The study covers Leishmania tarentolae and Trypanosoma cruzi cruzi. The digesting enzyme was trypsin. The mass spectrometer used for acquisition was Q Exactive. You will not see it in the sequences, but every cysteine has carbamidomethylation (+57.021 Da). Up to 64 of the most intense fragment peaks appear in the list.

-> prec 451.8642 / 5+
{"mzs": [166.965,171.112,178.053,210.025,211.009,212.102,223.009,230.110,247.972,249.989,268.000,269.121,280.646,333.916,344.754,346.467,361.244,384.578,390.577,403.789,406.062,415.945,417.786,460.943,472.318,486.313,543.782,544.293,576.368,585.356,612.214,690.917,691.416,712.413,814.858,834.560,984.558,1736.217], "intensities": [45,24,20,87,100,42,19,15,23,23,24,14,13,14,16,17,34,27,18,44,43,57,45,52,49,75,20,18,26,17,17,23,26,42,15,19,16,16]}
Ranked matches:
1. RRVIVPIHPTPNYPAHFIK - 0.90
Modified residues: none
Elemental formula: C107H167N31O23
Monoisotopic mass: 2254.2851 Da
Precursor mass error: -0.2 ppm
Bonds covered: 6 of 18
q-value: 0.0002
Measured neutral mass: 2254.285 Da
Identified fragments: 712.413 [y6] | 543.782 [y9^2] | 361.244 [b6^2] | 834.560 [b7] | 417.786 [b7^2] | 486.313 [b8^2] | 585.356 [b10^2] | 390.577 [b10^3] | 690.917 [b12^2] | 460.943 [b12^3] | 576.368 [b10-18^2] | 691.416 [b12^2 13C]